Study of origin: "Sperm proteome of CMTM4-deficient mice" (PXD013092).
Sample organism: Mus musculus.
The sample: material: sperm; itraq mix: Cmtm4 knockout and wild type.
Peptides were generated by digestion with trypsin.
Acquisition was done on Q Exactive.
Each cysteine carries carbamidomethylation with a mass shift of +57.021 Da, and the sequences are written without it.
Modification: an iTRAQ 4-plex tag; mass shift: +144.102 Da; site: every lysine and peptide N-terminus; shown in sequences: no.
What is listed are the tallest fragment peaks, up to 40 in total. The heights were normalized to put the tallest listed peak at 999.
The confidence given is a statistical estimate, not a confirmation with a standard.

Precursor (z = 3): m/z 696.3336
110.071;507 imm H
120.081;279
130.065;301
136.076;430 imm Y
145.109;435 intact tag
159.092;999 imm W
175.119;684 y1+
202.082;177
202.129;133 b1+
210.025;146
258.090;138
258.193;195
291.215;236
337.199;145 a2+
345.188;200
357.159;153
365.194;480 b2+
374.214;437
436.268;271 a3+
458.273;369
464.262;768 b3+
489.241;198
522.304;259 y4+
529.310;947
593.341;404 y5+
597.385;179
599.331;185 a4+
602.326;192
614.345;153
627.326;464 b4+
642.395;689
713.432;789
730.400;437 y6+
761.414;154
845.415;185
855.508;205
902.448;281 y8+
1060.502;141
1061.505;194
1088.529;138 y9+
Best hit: GYVYWADWGDHAYIAR
How sure: 0.99
Formula: C97[13C]3H131N24[15N]O25
Calculated mass: 2085.9819 Da
Error: -1.4 ppm
Intensity explained: 51%
Cleavages seen: 10 of 15
Protein: Low-density lipoprotein receptor-related protein 2 (Lrp2, A2ARV4)
Residues: 3335-3350
Taxon: Mus musculus
Neutral mass: 2085.979 Da